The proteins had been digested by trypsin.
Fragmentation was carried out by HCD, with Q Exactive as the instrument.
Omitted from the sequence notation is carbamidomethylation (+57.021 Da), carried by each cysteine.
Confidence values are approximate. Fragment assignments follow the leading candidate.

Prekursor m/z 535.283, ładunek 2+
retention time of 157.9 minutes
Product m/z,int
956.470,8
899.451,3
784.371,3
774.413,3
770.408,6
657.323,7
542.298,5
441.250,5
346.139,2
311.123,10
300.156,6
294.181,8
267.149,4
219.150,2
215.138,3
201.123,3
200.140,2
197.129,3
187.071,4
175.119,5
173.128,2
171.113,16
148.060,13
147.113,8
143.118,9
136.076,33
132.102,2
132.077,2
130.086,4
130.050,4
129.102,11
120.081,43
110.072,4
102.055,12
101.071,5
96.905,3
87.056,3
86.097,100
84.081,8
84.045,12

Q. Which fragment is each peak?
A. 147.113 [y1], 294.181 [y2], 441.250 [y3], 542.298 [y4], 657.323 [y5], 770.408 [y6], 899.451 [y7], 956.470 [y8], 171.113 [b2], 300.156 [b3], 129.102 [y1-H2O], 130.086 [y1-NH3], 143.118 [a2], 187.071 [internal GE], 84.045 [imm E-H2O], 84.081 [imm K-NH3], 86.097 [imm L/I], 102.055 [imm E], 120.081 [imm F]

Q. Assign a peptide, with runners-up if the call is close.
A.
- LGELDTFFK, 99%

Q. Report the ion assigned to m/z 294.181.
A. It is y2 at m/z 294.181: the last 2 residues (FK), charge 1+.

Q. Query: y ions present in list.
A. y1, y2, y3, y4, y5, y6, y7 and y8.

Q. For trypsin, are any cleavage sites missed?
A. None present.

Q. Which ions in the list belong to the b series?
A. b2 and b3.